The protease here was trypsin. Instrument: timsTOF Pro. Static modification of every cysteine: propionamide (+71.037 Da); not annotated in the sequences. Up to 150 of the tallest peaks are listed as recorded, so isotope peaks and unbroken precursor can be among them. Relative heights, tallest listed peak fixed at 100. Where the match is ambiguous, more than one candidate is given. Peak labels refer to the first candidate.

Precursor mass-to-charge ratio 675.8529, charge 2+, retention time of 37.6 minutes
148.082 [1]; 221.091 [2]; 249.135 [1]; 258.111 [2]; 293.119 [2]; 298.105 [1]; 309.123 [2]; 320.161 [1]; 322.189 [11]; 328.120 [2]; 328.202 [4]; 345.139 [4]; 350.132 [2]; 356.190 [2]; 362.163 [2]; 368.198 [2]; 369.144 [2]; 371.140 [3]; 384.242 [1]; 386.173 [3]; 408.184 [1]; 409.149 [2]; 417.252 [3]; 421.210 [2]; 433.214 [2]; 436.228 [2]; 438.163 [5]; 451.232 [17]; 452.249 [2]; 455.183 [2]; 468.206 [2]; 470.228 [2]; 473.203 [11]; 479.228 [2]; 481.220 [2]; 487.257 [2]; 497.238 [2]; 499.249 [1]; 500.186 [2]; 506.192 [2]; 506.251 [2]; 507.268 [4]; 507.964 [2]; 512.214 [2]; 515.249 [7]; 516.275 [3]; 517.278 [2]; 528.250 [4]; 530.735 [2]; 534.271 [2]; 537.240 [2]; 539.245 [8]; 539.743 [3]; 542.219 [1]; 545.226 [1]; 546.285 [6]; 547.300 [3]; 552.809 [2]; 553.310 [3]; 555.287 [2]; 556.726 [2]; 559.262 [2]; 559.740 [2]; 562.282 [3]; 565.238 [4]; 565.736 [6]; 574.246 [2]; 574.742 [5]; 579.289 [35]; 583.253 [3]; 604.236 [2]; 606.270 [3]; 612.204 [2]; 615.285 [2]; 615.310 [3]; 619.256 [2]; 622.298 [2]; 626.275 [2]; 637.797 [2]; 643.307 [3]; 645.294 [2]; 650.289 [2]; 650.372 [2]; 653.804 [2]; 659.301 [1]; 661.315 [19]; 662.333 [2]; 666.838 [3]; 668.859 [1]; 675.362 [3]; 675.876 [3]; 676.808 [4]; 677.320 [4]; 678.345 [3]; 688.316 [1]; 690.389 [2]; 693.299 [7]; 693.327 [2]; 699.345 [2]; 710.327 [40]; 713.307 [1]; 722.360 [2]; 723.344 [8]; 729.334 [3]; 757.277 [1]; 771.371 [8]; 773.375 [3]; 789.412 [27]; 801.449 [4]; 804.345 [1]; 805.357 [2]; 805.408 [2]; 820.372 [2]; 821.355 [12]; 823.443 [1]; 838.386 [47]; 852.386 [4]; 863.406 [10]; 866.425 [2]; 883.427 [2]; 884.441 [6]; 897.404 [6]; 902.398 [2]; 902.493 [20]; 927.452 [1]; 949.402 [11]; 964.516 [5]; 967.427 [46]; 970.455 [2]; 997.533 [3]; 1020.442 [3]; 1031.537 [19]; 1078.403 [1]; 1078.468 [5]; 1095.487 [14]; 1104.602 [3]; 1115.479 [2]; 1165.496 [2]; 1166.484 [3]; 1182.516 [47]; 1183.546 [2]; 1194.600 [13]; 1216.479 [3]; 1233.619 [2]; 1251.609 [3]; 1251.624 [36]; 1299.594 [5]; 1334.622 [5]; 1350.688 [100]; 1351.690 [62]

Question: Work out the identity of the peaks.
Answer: y4 at 546.285, y5 +D at 661.315, y6 +K at 789.412, y7 +L at 902.493, y8 +E at 1031.537, y8++ at 516.275, y9 +Y at 1194.600, y10 +G at 1251.624, b3 +VGY at 320.161, b5 +EL at 562.282, b6 +K at 690.389, b7 +D at 805.408, y5-H2O at 643.307, y8-H2O++ at 507.268, y10-H2O at 1233.619, parent-H2O++ at 666.838, parent at 1350.688, int. GYE at 350.132, parent 13C at 1351.690

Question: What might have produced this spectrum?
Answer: VGYELKDEIER - 99%